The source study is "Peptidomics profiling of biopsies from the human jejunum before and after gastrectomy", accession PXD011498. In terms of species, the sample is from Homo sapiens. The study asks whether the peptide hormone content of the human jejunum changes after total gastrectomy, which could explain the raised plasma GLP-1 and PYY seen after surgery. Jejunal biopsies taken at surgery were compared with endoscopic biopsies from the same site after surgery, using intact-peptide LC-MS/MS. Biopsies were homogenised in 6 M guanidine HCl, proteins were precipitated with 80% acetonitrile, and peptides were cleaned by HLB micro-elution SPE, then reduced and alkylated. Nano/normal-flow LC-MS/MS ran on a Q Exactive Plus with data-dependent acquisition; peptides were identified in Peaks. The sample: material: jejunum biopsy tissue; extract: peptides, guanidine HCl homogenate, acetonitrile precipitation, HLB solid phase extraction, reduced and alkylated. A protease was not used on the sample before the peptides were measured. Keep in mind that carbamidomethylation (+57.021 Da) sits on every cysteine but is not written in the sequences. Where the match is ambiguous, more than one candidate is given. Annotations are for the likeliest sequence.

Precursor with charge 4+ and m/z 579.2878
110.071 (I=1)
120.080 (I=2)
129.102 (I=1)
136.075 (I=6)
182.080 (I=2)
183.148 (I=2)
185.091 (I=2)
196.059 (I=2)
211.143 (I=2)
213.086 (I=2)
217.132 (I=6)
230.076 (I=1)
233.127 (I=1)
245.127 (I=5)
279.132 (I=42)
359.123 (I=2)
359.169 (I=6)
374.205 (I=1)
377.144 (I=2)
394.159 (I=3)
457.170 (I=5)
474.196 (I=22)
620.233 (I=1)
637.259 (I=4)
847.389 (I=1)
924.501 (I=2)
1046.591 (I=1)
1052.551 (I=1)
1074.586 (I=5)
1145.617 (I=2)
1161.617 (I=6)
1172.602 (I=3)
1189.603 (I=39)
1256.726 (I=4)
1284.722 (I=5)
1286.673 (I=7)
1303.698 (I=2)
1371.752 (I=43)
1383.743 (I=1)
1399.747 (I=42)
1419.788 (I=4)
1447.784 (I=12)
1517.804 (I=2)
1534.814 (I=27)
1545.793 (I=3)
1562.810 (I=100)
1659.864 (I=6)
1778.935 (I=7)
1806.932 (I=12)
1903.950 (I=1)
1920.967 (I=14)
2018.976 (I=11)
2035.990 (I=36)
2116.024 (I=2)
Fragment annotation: 110.071 -> imm. H, 120.080 -> imm. F, 136.075 -> imm. Y, 182.080 -> y1, 183.148 -> int PL-CO, 185.091 -> int DP-CO, 211.143 -> int PL, 213.086 -> int DP, 217.132 -> int PF-CO, 230.076 -> int ND, 245.127 -> int PF, 279.132 -> y2, 359.169 -> int PFN, 374.205 -> int PLY, 377.144 -> int FND, 394.159 -> y3, 474.196 -> int PFND, 637.259 -> y5-H2O, 924.501 -> b8, 1052.551 -> b10, 1161.617 -> a11, 1189.603 -> b11, 1286.673 -> b12, 1371.752 -> a13, 1399.747 -> b13, 1534.814 -> a14, 1545.793 -> b14-NH3, 1562.810 -> b14, 1659.864 -> b15, 1778.935 -> a16, 1806.932 -> b16, 1903.950 -> b17-NH3, 1920.967 -> b17, 2018.976 -> b18-NH3, 2035.990 -> b18, 2116.024 -> b19-NH3
Interpretation: DGKRVPRDAGHPLYPFNDPY
Confidence in the match: 99%
Elemental formula: C105H152N30O30
Monoisotopic mass: 2313.1291 Da
Error: -3.0 ppm
Explained intensity: 90%
Bonds covered: 11 of 19
Precursor neutral mass: 2313.122 Da